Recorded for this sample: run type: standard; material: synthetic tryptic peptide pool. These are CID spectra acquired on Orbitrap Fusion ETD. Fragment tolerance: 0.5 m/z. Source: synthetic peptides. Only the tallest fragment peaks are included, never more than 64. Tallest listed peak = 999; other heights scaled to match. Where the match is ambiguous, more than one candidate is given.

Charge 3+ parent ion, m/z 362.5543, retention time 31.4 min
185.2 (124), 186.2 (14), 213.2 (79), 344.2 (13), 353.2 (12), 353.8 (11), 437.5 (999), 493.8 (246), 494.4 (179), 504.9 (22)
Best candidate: VLARLEWAK (confidence 90%)
Modified residues: none
Calculated mass: 1084.6393 Da
Intensity explained: 85%
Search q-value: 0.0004
Annotation: a2 (185.2), b2 (213.2), y7 2+ (437.5), y8 2+ (493.8)